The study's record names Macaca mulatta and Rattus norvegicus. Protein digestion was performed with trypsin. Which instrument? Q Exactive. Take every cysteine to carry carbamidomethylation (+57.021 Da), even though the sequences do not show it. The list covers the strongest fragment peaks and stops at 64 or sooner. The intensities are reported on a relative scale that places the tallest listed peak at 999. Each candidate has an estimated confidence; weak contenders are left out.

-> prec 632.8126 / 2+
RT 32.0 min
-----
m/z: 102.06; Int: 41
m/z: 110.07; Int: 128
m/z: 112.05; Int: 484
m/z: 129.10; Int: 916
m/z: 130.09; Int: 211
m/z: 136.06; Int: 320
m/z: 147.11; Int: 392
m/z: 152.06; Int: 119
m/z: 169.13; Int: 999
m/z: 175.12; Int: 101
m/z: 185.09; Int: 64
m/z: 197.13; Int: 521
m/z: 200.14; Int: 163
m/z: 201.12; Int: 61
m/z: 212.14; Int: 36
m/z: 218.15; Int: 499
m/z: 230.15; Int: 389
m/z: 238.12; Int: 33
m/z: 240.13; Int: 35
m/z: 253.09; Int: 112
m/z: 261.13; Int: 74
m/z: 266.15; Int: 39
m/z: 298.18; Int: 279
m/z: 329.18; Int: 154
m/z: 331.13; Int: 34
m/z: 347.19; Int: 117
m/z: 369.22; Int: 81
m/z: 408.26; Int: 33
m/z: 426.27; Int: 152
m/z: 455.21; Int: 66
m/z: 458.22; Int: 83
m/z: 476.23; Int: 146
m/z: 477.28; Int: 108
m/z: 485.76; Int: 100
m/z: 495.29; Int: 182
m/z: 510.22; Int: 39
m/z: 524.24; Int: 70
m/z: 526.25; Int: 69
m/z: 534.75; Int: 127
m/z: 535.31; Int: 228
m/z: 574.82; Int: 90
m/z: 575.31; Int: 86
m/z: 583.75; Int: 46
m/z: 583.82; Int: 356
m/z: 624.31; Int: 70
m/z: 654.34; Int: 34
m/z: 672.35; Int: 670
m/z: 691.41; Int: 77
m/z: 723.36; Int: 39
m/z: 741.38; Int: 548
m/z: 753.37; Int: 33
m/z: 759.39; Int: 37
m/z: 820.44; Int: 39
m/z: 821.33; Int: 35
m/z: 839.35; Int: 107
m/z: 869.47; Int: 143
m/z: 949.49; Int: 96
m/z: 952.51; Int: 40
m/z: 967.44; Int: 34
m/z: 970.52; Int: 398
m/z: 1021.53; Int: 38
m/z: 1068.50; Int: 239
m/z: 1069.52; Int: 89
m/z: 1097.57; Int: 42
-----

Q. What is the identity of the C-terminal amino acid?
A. That is lysine (K).

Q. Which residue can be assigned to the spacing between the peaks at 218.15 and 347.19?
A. The residue matching the gap of 129.04 is glutamate (E), residue mass 129.04.

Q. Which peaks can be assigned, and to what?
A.
mz,ion
147.11,y1
218.15,y2
347.19,y3
476.23,y4
672.35,y6
839.35,y7
1068.50,y9
534.75,y9^2
197.13,b2
298.18,b3
426.27,b4
524.24,b9^2
129.10,y1-H2O
130.09,y1-NH3
200.14,y2-H2O
201.12,y2-NH3
329.18,y3-H2O
458.22,y4-H2O
654.34,y6-H2O
741.38,y7-H3PO4
869.47,y8-H3PO4
970.52,y9-H3PO4
485.76,y9-H3PO4^2
408.26,b4-H2O
495.29,b5-H3PO4
691.41,b7-H3PO4
169.13,a2
583.82,precursor-H3PO4^2
212.14,TK-H2O internal
230.15,TK internal
455.21,PVEE internal
526.25,PVEEA internal
102.06,imm E

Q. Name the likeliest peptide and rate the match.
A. PVTKS[Phospho]PVEEAK (prob. 0.99)

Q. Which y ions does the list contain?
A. y1, y2, y3, y4, y6, y7 and y9.

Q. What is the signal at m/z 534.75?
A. The peak at m/z 534.75 comes from y9^2, that is, the last 9 residues (TKSPVEEAK), charge 2+.

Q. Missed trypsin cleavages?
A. Missed cleavage count: 1; located after K4.